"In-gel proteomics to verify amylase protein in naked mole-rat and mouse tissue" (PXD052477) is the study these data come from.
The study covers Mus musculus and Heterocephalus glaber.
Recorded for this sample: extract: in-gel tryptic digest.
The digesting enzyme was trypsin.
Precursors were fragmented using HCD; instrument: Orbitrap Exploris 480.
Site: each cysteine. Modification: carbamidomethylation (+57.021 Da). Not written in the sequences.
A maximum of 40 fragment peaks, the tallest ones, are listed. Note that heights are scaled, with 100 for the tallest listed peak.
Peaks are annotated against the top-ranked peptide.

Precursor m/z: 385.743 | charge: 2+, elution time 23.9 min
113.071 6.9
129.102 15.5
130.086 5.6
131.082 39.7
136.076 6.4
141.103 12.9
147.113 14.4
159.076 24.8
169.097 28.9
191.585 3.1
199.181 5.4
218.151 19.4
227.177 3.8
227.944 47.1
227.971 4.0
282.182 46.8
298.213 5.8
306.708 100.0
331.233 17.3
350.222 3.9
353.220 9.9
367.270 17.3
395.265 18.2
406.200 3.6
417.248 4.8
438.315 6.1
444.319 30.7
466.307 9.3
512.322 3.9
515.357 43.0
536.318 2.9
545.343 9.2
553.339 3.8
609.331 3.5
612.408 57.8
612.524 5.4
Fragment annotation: {"y1 +K": 147.113, "y2 +A": 218.151, "y3 +I": 331.233, "y4 +L": 444.319, "y5 +A": 515.357, "y6 +P": 612.408, "y6^2": 306.708, "y7^2 +S": 350.222, "b2 +AS": 159.076, "b6": 553.339, "y1-18": 129.102, "y1-17": 130.086, "a2": 131.082, "internal PA-28": 141.103, "internal PA": 169.097, "internal LI-28": 199.181, "internal LI": 227.177, "internal PAL": 282.182, "internal ALI": 298.213, "internal PALI": 395.265, "internal PALIA": 466.307}
Proposed peptide: ASPALIAK
Confidence in the match: very strong, 99%
Other possibilities: none found
Modified residues: none
Formula: C35H63N9O10
Bond coverage: 7 of 7
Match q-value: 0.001